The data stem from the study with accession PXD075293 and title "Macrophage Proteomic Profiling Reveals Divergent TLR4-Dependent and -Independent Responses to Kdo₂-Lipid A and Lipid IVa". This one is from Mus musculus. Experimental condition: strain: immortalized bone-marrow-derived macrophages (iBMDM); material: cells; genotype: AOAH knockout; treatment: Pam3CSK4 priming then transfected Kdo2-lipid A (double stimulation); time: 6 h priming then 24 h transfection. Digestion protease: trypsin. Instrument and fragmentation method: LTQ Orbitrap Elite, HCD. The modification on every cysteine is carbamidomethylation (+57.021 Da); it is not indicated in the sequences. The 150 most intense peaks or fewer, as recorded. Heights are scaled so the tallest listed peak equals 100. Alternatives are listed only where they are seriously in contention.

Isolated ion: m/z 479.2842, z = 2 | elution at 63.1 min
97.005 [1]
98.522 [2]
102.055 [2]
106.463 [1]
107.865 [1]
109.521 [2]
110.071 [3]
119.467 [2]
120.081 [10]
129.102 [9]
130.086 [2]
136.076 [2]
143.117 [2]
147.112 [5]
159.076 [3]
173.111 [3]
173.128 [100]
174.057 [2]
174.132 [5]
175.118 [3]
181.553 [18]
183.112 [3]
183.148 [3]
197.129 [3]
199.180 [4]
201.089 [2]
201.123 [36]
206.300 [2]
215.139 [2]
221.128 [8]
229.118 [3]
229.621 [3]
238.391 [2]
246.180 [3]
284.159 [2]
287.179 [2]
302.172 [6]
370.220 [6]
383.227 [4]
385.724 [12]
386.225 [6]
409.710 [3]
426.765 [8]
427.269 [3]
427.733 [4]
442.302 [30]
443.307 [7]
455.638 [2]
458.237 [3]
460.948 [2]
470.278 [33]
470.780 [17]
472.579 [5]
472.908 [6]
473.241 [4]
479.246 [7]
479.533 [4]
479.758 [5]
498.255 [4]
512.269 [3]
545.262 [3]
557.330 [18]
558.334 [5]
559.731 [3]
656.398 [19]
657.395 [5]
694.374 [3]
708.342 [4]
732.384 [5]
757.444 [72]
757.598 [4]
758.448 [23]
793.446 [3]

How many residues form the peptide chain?
9 residues in total.

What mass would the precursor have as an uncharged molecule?
The calculation (m/z − 1.00728) × 2 returns 956.554 Da.

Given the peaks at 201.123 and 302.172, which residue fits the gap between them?
Between the peaks lies a gap of 101.049, matching threonine (T), for which the residue mass is 101.048.

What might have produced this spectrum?
* SLTVDPVVK, 99%

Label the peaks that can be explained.
147.112: y1
246.180: y2
442.302: y4
557.330: y5
656.398: y6
757.444: y7
201.123: b2
302.172: b3
129.102: y1-H2O
130.086: y1-NH3
370.220: y7-H2O++
426.765: y8-H2O++
183.112: b2-H2O
284.159: b3-H2O
383.227: b4-H2O
498.255: b5-H2O
694.374: b7-H2O
793.446: b8-H2O
173.128: a2
470.278: precursor-H2O++
197.129: int(PV)
215.139: int(LT)
174.132: a2 iso1
427.269: y8-H2O++ iso1
443.307: y4 iso1
470.780: precursor-H2O++ iso1
558.334: y5 iso1
758.448: y7 iso1

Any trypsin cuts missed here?
Zero missed sites.